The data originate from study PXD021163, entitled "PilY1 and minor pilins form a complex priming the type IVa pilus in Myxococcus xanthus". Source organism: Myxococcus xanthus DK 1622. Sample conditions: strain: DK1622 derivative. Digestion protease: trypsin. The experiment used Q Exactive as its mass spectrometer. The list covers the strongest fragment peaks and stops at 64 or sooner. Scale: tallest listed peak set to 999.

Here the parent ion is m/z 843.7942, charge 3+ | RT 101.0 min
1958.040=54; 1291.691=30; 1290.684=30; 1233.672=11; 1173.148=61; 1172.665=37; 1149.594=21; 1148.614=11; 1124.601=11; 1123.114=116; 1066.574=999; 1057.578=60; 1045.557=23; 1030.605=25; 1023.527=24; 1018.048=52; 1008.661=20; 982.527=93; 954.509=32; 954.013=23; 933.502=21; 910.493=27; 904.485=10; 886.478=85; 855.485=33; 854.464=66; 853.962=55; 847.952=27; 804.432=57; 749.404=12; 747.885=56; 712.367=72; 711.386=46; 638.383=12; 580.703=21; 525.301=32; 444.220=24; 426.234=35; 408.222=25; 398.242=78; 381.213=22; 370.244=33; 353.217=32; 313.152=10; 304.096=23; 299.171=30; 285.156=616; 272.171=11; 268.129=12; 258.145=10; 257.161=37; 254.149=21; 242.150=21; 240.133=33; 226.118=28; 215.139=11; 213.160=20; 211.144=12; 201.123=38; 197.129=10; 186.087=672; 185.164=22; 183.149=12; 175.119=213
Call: GQVLPAGSIVLAGAATAAHMLRPGDR (prob. 0.99)
Molecular formula: C109H185N35O32S
Precursor error: -1.5 ppm
Organism: Myxococcus xanthus
Measured neutral mass: 2528.361 Da
Order not fixed by the main ion series: G1-Q2, G13-R22, P23-D25
Explained peaks: y1 (175.12), y4 (444.22), y14^2 (712.37), y15^2 (747.89), y16^2 (804.43), y17^2 (853.96), y18^2 (910.49), y19^2 (954.01), y20^2 (982.53), y21^2 (1018.05), y22^2 (1066.57), y23^2 (1123.11), y24^2 (1172.67), b2 (186.09), b3 (285.16), b4 (398.24), y22-H2O^2 (1057.58), b3-NH3 (268.13), b4-NH3 (381.21), a3 (257.16), a4 (370.24), LP-CO internal (183.15), VL-CO internal (185.16), SI internal (201.12), LP internal (211.14), VL internal (213.16), PAG internal (226.12), GSI-H2O internal (240.13), LAG internal (242.15), GSI internal (258.15), PAGS internal (313.15), PAGSI internal (426.23), PAGSIV internal (525.30), y17^2 isotope (854.46), y19^2 isotope (954.51)